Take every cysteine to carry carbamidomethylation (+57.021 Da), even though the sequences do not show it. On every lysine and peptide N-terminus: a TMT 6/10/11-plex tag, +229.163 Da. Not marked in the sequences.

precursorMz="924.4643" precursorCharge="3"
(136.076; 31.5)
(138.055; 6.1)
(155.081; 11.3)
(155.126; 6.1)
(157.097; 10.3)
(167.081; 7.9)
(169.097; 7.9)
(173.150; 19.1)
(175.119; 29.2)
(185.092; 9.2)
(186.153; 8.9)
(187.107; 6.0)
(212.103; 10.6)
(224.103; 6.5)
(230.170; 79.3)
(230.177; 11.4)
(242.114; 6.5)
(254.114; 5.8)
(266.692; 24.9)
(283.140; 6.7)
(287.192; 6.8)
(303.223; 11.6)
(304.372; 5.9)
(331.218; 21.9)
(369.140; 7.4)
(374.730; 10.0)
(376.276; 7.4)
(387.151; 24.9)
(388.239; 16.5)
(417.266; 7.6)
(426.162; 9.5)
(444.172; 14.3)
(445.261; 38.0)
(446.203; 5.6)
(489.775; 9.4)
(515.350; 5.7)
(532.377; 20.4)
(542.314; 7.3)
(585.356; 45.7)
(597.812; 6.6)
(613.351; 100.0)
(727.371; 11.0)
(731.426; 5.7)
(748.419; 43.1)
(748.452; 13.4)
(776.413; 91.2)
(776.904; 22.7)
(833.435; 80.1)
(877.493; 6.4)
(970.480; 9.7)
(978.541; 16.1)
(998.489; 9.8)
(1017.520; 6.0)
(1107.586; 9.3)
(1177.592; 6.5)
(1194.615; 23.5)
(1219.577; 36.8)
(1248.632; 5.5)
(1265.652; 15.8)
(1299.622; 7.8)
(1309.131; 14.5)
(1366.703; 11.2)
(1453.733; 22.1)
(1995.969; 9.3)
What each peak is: 136.076 is Imm-Y | 155.081 is int GP | 157.097 is int PS-CO | 167.081 is int PS-H2O | 169.097 is int PA | 175.119 is y_1 | 185.092 is int PS | 187.107 is int VS | 212.103 is int GGP | 224.103 is int GPS-H2O | 230.170 is cleaved tag | 242.114 is int GPS | 266.692 is y_2++ | 283.140 is int GGPA | 303.223 is a_1 | 331.218 is b_1 | 374.730 is y_4++ | 387.151 is int PSSD | 388.239 is b_2 | 417.266 is a_3 | 445.261 is b_3 | 489.775 is y_6++ | 515.350 is y_2-NH3 | 532.377 is y_2 | 542.314 is b_4 | 585.356 is a_5 | 597.812 is y_8++ | 613.351 is b_5 | 727.371 is y_11++ | 731.426 is y_4-NH3 | 748.419 is a_6 | 748.452 is y_4 | 776.413 is b_6 | 776.904 is y_12++ | 833.435 is b_7 | 877.493 is y_5 | 978.541 is y_6 | 998.489 is y_17++ | 1017.520 is b_9 | 1107.586 is y_7 | 1177.592 is y_8-NH3 | 1194.615 is y_8 | 1219.577 is b_11 | 1248.632 is y_9-NH3 | 1265.652 is y_9 | 1366.703 is y_10 | 1453.733 is y_11 | 1995.969 is y_17
Leading candidate: TGGPAYGPSSDVSTASETESEKR 0.99
Chemical formula: C110[13C]8H189N29[15N]2O45; Monoisotopic mass: 2770.3663 Da; Matched intensity: 87%; Protein match: RNA-binding protein FXR2 (FXR2, P51116); Protein positions: 438-460

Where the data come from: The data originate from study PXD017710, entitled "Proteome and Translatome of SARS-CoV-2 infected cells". The sample originates from Homo sapiens. The sample: run type: fraction series; material: cells; fraction: 2. Protein cleavage by trypsin. These are HCD spectra acquired on Q Exactive HF.